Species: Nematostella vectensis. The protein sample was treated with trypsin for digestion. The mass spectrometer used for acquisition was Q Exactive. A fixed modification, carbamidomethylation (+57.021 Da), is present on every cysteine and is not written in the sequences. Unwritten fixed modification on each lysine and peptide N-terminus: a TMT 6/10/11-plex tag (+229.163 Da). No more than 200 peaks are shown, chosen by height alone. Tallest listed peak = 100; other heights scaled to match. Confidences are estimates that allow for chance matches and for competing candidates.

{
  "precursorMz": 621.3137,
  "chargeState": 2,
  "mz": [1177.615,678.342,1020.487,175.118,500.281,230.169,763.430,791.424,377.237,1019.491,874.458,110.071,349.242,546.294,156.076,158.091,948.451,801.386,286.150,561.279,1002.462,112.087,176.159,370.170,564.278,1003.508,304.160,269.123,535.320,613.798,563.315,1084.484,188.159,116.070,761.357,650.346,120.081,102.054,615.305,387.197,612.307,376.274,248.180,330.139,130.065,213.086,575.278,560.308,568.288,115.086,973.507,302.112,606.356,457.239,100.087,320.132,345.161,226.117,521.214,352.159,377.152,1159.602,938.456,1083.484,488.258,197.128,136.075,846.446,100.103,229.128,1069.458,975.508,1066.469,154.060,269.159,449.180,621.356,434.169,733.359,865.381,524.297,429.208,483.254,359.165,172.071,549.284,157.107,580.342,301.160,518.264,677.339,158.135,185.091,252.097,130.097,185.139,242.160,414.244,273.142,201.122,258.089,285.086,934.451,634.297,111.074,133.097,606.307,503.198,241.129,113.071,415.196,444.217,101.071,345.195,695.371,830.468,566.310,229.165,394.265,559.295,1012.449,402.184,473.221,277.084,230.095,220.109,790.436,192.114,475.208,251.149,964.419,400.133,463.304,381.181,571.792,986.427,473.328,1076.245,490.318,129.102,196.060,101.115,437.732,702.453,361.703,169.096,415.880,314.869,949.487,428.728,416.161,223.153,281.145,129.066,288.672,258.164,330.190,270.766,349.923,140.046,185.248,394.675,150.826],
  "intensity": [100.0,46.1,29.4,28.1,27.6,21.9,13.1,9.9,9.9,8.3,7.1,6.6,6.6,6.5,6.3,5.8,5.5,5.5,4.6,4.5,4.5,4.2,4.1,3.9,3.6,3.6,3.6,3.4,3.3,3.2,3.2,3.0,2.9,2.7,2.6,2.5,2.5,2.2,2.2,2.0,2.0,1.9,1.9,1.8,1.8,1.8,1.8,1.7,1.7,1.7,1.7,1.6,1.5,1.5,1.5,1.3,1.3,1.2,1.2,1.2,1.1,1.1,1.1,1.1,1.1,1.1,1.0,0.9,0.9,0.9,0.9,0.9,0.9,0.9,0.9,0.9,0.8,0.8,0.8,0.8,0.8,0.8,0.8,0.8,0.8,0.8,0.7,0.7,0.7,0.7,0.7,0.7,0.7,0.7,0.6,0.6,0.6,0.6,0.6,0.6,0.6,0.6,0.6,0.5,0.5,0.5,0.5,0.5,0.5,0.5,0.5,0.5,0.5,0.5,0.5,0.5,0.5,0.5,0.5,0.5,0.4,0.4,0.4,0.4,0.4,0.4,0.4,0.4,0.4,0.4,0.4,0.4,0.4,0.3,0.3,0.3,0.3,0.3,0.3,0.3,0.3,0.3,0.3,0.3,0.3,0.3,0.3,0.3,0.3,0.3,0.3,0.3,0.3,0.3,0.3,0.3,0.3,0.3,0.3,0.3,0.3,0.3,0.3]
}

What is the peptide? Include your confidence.
FWDIM[+15.9949]ER (confidence 99%)

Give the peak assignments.
102.054 = immonium E; 112.087 = immonium R-NH3; 120.081 = immonium F; 157.107 = y1-H2O+; 158.091 = y1-NH3+; 175.118 = y1+; 230.169 = cleaved tag; 286.150 = y2-H2O+; 304.160 = y2+; 349.242 = a1+; 377.237 = b1+; 387.197 = y3-CH4SO+; 415.196 = int. WDI; 434.169 = y3-NH3+; 500.281 = y4-CH4SO+; 535.320 = a2+; 563.315 = b2+; 564.278 = y4+; 612.307 = precursor-H2O++; 615.305 = y5-CH4SO+; 650.346 = a3+; 678.342 = b3+; 763.430 = a4+; 791.424 = b4+; 801.386 = y6-CH4SO+; 865.381 = y6+; 874.458 = b5-CH4SO+; 938.456 = b5+; 1003.508 = b6-CH4SO+

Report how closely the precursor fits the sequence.
Calc. m/z 621.3129, error +1.2 ppm.

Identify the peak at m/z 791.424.
That's b4+ at m/z 791.424, in other words the first 4 residues (FWDI), charge 1+.